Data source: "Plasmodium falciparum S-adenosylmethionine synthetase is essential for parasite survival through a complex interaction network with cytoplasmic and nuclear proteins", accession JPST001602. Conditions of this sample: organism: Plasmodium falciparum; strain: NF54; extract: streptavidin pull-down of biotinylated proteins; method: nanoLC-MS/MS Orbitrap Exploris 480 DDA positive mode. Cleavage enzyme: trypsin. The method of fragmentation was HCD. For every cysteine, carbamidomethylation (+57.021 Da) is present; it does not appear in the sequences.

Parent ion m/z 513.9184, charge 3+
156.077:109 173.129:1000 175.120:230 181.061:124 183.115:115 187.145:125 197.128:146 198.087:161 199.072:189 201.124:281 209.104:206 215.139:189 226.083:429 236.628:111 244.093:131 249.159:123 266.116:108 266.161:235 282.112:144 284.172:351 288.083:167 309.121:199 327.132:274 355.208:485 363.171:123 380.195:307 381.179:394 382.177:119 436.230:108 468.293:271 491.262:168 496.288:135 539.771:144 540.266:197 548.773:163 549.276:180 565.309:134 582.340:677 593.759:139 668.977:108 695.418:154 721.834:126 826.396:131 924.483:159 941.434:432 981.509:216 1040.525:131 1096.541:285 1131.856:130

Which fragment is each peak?
y2 at 284.172, y3 at 355.208, y4 at 468.293, y5 at 582.340, y6 at 695.418, y8 at 924.483, y9 at 981.509, y9^2 at 491.262, y10 at 1096.541, y10^2 at 548.773, b2 at 244.093, y2-H2O at 266.161, y5-NH3 at 565.309, y10-H2O^2 at 539.771, y10-NH3^2 at 540.266, b2-H2O at 226.083, b3-H2O at 327.132, int(DGD) at 288.083, int(NIAH) at 436.230, y10^2 iso1 at 549.276

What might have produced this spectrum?
ENTVDGDNINIAHK (99%)

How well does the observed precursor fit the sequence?
Expected m/z 513.9181; deviation +0.6 ppm.

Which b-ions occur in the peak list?
b2.

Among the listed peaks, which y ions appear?
y2, y3, y4, y5, y6, y8, y9 and y10.

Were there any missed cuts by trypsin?
Zero missed sites.